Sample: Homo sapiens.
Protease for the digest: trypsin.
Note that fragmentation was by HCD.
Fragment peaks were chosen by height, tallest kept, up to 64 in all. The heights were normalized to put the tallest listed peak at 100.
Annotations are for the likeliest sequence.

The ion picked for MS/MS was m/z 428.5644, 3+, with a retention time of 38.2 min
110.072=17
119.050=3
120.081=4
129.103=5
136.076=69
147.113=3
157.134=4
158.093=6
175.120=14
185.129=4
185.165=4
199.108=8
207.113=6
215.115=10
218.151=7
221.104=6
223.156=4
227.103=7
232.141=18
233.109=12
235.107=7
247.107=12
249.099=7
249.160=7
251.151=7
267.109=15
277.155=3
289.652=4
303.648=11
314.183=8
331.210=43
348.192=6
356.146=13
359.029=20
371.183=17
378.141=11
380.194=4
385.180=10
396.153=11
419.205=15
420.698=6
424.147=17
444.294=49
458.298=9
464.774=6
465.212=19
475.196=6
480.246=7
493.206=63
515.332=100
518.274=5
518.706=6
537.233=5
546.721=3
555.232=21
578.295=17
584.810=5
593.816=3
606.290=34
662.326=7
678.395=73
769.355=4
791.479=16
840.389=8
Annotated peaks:
- 110.072: imm(H)
- 136.076: imm(Y)
- 157.134: int(AL-28)
- 158.093: y1-17
- 175.120: y1
- 185.129: int(AL)
- 199.108: a2
- 207.113: int(YA-28)
- 215.115: y2-17
- 223.156: int(HL-28)
- 227.103: b2
- 232.141: y2
- 235.107: int(YA)
- 247.107: b4^2
- 249.099: int(EH-18)
- 249.160: int(LY-28)
- 251.151: int(HL)
- 267.109: int(EH)
- 277.155: int(LY)
- 303.648: b5^2
- 314.183: y3-17
- 331.210: y3
- 348.192: int(LYA)
- 356.146: b3
- 378.141: int(EEH-18)
- 380.194: int(EHL)
- 385.180: b6^2
- 396.153: int(EEH)
- 420.698: b7^2
- 444.294: y4
- 464.774: y8^2
- 465.212: a4
- 475.196: b4-18
- 493.206: b4
- 515.332: y5
- 578.295: a5
- 584.810: y10-18^2
- 593.816: y10^2
- 606.290: b5
- 678.395: y6
- 769.355: b6
- 791.479: y7
- 840.389: b7
First choice: PEEHLYALVGR
P(correct): 99%
Elemental formula: C58H90N16O17 | Calculated monoisotopic mass: 1282.6670 Da | Error: +3.4 ppm | Share of listed intensity explained: 81% | Protein's organism: Homo sapiens | Residues the ladder does not order: none